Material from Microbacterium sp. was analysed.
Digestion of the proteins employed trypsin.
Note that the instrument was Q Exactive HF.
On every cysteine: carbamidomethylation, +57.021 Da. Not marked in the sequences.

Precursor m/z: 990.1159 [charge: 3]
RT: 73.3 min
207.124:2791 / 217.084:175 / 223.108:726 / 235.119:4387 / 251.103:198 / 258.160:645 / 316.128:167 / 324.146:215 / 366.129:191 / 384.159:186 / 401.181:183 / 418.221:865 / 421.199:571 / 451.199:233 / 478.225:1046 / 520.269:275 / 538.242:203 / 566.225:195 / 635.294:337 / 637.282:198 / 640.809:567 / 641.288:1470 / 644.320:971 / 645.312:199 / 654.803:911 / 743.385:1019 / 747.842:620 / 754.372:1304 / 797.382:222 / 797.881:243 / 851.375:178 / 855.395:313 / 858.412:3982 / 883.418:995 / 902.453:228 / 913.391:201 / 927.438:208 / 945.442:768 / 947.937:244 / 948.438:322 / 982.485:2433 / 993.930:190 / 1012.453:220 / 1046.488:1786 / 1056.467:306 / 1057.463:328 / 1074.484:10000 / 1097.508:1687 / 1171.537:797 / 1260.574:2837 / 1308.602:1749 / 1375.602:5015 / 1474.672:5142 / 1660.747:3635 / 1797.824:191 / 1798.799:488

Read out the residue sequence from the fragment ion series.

The precursor has m/z 990.1159 and charge 3+, which gives a neutral mass of 2967.326 Da.

y series (read from the C-terminus; start 19.018, water plus a proton):
y? 478.225: +459.207 = residues left unassigned
y? 641.288: +163.063 = Y
y? 754.372: +113.084 = L/I
y? 883.418: +129.046 = E
y? 982.485: +99.067 = V
y? 1097.508: +115.023 = D
y? 1260.574: +163.066 = Y
y? 1375.602: +115.028 = D
y? 1474.672: +99.070 = V
y? 1660.747: +186.075 = W
y? 1797.824: +137.077 = H
Remaining mass between the last y ion and MH+: 1170.51 = residues left unassigned

The b series goes from the N-terminus, and its starting value is a proton (1.007):
b? 418.221: +417.214 = residues left unassigned
b? 644.320: +226.099 = perhaps E + P (order unknown)
b? 743.385: +99.065 = V
b? 858.412: +115.027 = D
b? 945.442: +87.030 = S
b? 1074.484: +129.042 = E
b? 1171.537: +97.053 = P
b? 1308.602: +137.065 = H

These singly charged ions give only part of the sequence: (417.214 Da)(226.099 Da)VDSEPHWVDYDVELY(459.207 Da). L is written for L/I.

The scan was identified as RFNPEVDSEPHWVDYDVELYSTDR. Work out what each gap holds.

- RFN: calculated 417.212, observed 417.214
- PE: calculated 226.095, observed 226.099
- STDR: calculated 459.208, observed 459.207
Total: 2967.331 Da calculated, 2967.326 Da from the precursor.

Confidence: very strong
Fragment ions: 478.225 -> y(4) | 641.288 -> y(5) | 754.372 -> y(6) | 883.418 -> y(7) | 982.485 -> y(8) | 1097.508 -> y(9) | 1260.574 -> y(10) | 1375.602 -> y(11) | 1474.672 -> y(12) | 1660.747 -> y(13) | 1797.824 -> y(14) | 947.937 -> y(15)(2+) | 1012.453 -> y(16)(2+) | 418.221 -> b(3) | 644.320 -> b(5) | 743.385 -> b(6) | 858.412 -> b(7) | 945.442 -> b(8) | 1074.484 -> b(9) | 1171.537 -> b(10) | 1308.602 -> b(11) | 654.803 -> b(11)(2+) | 747.842 -> b(12)(2+) | 797.382 -> b(13)(2+) | 993.930 -> b(16)(2+) | 421.199 -> b(7)-NH3(2+) | 927.438 -> b(8)-H2O | 1056.467 -> b(9)-H2O | 1057.463 -> b(9)-NH3 | 1046.488 -> a(9) | 207.124 -> internal PH-CO | 217.084 -> internal SE | 223.108 -> internal YS-CO | 235.119 -> internal PH | 251.103 -> internal YS | 324.146 -> internal HW | 401.181 -> internal WVD | 520.269 -> internal PHWV | 538.242 -> internal HWVD | 635.294 -> internal PHWVD | 797.881 -> b(13)(2+) M+1 | 948.438 -> y(15)(2+) M+1